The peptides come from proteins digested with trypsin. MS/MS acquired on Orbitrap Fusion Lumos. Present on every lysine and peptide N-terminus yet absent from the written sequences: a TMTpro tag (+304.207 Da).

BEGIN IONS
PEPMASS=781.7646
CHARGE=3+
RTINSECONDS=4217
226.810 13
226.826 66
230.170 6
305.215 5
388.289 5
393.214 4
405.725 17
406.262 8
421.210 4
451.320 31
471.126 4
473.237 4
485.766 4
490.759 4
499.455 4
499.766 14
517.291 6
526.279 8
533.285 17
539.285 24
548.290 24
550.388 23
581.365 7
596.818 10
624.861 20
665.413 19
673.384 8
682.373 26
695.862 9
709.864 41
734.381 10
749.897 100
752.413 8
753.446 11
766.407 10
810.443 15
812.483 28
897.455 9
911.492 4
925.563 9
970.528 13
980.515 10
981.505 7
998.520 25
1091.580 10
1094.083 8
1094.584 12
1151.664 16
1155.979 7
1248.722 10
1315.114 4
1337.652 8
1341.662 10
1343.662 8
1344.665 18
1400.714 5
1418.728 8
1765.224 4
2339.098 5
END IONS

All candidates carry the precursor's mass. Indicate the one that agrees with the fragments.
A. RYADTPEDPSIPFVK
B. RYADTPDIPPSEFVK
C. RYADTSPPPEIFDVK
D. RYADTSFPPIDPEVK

Candidate C: RYADTSPPPEIFDVK. Matched b and y fragment ions: 6 for A, 6 for B, 20 for C and 9 for D.

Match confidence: 0.99
Annotation: 709.864 is b10++ | 451.320 is y1 | 812.483 is y4 | 998.520 is b6 | 539.285 is b7-H2O++ | 548.290 is b7++ | 550.388 is y2 | 624.861 is y8++ | 665.413 is y3 | 405.725 is b4++ | 1151.664 is y7 | 810.443 is b4 | 499.766 is b6++ | 970.528 is a6 | 1248.722 is y8 | 596.818 is b8++ | 766.407 is b11++ | 980.515 is b6-H2O | 925.563 is y5 | 897.455 is b13++ | 1418.728 is b10 | 673.384 is y9++ | 981.505 is b6-NH3 | 1400.714 is b10-H2O | 305.215 is cleaved tag | 490.759 is b6-H2O++ | 911.492 is b5 | 421.210 is int. PPPE